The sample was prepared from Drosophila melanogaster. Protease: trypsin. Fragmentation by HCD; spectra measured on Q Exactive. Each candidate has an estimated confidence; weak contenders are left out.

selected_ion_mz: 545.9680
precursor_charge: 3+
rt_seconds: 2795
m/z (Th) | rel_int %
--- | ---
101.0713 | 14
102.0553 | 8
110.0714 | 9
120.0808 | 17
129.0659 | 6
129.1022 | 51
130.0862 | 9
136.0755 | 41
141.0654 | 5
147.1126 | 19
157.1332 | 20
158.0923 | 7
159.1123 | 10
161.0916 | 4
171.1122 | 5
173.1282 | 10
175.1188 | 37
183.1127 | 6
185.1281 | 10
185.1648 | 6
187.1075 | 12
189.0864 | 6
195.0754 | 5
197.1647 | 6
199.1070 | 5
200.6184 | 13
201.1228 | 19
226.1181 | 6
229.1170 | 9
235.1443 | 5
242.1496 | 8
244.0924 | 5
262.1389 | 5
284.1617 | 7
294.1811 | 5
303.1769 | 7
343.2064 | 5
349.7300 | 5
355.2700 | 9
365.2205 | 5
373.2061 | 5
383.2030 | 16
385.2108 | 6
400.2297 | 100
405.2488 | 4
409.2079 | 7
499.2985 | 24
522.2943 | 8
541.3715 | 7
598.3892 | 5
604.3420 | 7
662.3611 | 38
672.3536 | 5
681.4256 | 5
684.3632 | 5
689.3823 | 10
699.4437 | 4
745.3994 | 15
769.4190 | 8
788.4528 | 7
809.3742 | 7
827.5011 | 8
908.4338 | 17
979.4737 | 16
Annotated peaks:
y1 175.1188
y2 303.1769
y3 400.2297
y3++ 200.6184
y4 499.2985
y5 662.3611
b3 355.2700
b5 541.3715
b6 598.3892
b7 699.4437
b8 827.5011
y1-NH3 158.0923
y3-NH3 383.2030
y13-H2O++ 745.3994
b7-H2O 681.4256
b8-H2O++ 405.2488
int. SV-CO 159.1123
int. IS-CO 173.1282
int. IS-H2O 183.1127
int. SV 187.1075
int. IS 201.1228
int. PQ 226.1181
imm Q 101.0713
imm Y 136.0755
Shortlist:
- KLISVGTQM(+15.99)YVPQR, probability 99%
Formula: C72H122N20O21S
Monoisotopic mass: 1634.8814 Da
Matched intensity: 54%
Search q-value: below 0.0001
Precursor neutral mass: 1634.882 Da
Order taken from the database: K1-I3, S4-V5